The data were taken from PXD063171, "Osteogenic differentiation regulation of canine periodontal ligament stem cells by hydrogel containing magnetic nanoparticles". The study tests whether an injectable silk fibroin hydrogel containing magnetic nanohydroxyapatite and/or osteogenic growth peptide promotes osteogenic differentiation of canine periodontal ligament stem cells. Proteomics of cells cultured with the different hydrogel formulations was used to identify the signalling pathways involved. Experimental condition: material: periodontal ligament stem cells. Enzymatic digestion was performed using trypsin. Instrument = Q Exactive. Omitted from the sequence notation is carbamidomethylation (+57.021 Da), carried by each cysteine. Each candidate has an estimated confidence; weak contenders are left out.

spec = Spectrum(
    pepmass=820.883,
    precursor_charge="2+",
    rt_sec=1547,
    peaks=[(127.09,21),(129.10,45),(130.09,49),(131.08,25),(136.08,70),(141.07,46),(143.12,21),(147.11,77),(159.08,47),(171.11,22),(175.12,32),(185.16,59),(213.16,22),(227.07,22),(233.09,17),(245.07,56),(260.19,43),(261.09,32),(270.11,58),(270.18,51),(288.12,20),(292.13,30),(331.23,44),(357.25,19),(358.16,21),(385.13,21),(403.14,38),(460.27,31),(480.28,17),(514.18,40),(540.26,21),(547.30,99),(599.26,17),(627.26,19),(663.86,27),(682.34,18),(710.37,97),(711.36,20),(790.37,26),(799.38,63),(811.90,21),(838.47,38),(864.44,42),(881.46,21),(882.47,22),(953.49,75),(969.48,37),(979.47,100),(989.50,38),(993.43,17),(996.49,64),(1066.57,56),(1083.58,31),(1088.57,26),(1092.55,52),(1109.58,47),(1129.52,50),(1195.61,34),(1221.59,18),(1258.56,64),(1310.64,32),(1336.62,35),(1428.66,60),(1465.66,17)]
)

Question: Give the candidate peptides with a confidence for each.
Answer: GTEDELDKYSENLK (secure)

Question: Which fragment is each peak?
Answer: y1-H2O at 129.10; y1-NH3 at 130.09; a2 at 131.08; imm(Y) at 136.08; b2-H2O at 141.07; y1 at 147.11; b2 at 159.08; y2 at 260.19; b3-H2O at 270.11; b3 at 288.12; internal DEL at 358.16; b4-H2O at 385.13; b4 at 403.14; b5-H2O at 514.18; b6-H2O at 627.26; y7-NH3 at 864.44; y7 at 881.46; y7 13C at 882.47; y8-NH3 at 979.47; y8 at 996.49; y9-NH3 at 1092.55; y9 at 1109.58; y10-NH3 at 1221.59; y11-NH3 at 1336.62; y12-NH3 at 1465.66
Likely co-fragmented peptide: VIGIECSSISDYAVK, 2+, precursor 820.92. Ions: b2 at 213.16; b3 at 270.18; y4 at 480.28; y6 at 682.34; y9 at 969.48; y10 at 1129.52; y11 at 1258.56; y13 at 1428.66